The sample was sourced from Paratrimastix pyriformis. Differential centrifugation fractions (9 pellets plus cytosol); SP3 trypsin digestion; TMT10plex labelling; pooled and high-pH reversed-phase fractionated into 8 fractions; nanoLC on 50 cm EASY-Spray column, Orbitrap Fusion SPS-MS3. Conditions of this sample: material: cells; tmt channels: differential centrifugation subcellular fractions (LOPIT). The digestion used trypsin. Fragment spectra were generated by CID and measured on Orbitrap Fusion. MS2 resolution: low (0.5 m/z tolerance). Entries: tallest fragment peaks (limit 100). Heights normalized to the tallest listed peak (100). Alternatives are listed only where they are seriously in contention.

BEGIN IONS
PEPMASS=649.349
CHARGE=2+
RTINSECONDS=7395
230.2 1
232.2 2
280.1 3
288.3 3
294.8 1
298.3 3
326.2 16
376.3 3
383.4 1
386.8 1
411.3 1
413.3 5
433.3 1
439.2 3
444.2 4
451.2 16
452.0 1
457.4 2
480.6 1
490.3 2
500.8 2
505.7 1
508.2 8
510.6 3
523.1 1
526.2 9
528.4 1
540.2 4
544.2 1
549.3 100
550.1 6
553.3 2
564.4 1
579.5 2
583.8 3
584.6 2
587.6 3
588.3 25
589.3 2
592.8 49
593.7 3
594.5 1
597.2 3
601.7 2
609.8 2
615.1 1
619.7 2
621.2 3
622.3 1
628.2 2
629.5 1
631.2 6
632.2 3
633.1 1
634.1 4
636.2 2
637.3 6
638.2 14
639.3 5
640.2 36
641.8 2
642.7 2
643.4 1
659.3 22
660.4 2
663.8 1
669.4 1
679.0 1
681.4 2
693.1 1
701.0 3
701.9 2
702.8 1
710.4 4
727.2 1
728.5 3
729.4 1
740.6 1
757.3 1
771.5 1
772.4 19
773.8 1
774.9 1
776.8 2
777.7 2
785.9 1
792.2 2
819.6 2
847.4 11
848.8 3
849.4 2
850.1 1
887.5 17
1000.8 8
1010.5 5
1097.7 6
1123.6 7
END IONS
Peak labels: 288.3 (y2 +IR) | 451.2 (y3 +Y) | 588.3 (y4 +H) | 659.3 (y5 +A) | 772.4 (y6 +L) | 887.5 (y7 +D) | 444.2 (y7^2) | 1097.7 (y9 +PL) | 549.3 (y9^2) | 592.8 (y10^2 +S) | 298.3 (b3 +[Acetyl]-ASP) | 526.2 (b5 +LD) | 639.3 (b6 +L) | 710.4 (b7 +A) | 847.4 (b8 +H) | 1010.5 (b9 +Y) | 1123.6 (b10 +I) | 280.1 (b3-18) | 508.2 (b5-18) | 640.2 (prec-18^2) | 589.3 (y4 iso1) | 660.4 (y5 iso1)
Proposed sequence: [Acetyl]-ASPLDLAHYIR
Probability correct: 99%
Calculated mass: 1296.6826 Da; Matched intensity: 66%; Bonds covered: 10 of 10; Taxon: Paratrimastix pyriformis